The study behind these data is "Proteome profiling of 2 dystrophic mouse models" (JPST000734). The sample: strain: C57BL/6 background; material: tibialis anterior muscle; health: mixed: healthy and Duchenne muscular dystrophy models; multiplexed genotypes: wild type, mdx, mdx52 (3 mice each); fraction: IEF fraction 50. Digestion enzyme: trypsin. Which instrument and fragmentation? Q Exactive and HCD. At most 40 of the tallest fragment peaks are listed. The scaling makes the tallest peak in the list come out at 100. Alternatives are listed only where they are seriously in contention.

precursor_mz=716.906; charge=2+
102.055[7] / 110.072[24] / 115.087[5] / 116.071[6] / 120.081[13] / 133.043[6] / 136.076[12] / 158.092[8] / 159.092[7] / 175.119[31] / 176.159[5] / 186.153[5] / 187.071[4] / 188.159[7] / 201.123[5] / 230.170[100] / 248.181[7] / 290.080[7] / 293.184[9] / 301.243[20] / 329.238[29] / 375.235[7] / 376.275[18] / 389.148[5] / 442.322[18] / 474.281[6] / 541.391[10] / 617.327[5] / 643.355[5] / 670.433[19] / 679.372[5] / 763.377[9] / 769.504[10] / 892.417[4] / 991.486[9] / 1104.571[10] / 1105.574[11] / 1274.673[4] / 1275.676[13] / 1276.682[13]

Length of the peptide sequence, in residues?
It has 10 residues.

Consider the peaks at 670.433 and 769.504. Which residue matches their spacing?
With a residue mass of 99.068, valine (V) matches the gap of 99.071.

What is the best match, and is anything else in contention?
1. [+229.1629]-VIVEVC[+57.0215]EVTR, 99%

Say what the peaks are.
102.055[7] E immonium / 110.072[24] unassigned / 115.087[5] unassigned / 116.071[6] unassigned / 120.081[13] unassigned / 133.043[6] C(cam) immonium / 136.076[12] unassigned / 158.092[8] y1-NH3 / 159.092[7] unassigned / 175.119[31] y1 / 176.159[5] unassigned / 186.153[5] unassigned / 187.071[4] unassigned / 188.159[7] unassigned / 201.123[5] unassigned / 230.170[100] cleaved tag / 248.181[7] unassigned / 290.080[7] unassigned / 293.184[9] unassigned / 301.243[20] a1 / 329.238[29] b1 / 375.235[7] y3 / 376.275[18] unassigned / 389.148[5] int(EVC[+57.0215]) / 442.322[18] b2 / 474.281[6] unassigned / 541.391[10] b3 / 617.327[5] unassigned / 643.355[5] unassigned / 670.433[19] b4 / 679.372[5] unassigned / 763.377[9] y6 / 769.504[10] b5 / 892.417[4] y7 / 991.486[9] y8 / 1104.571[10] y9 / 1105.574[11] y9 iso1 / 1274.673[4] unassigned / 1275.676[13] unassigned / 1276.682[13] unassigned

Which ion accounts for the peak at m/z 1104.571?
m/z 1104.571: y9, the last 9 residues (IVEVCEVTR), charge 1+.

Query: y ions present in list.
y1, y3, y6, y7, y8 and y9.

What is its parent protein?
Thioredoxin-interacting protein (Txnip, Q8BG60), residues 31 to 40.